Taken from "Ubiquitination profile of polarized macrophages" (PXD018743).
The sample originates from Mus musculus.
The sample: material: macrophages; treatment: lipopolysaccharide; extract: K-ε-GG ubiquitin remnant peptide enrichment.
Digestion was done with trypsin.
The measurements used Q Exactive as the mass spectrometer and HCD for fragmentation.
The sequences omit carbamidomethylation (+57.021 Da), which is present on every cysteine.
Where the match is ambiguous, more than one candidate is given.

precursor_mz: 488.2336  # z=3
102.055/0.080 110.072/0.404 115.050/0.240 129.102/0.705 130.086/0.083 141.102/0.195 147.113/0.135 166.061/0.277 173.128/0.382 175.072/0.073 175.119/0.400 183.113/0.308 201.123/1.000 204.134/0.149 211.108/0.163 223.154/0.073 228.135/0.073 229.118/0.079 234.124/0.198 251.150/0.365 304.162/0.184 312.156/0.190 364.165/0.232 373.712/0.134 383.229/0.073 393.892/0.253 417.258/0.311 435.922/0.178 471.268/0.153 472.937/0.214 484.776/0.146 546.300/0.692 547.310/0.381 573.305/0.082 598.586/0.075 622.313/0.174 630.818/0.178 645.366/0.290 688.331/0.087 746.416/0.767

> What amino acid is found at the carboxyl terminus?
Arginine, i.e. R.

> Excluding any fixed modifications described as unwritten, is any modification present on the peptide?
Yes, specifically a diglycine remnant of ubiquitin on K10.

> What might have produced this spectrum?
SDDNRESLEK(gg)R (prob. 99%)

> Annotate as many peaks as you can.
Imm-E = 102.055; a2 = 175.072; y1 = 175.119; y5²⁺ = 373.712; y2 = 417.258; y3 = 546.300; y8²⁺ = 573.305; y9²⁺ = 630.818; y10²⁺ = 688.331; y5 = 746.416

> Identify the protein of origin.
UMP-CMP kinase (Cmpk1, Q9DBP5), residues 141 to 151.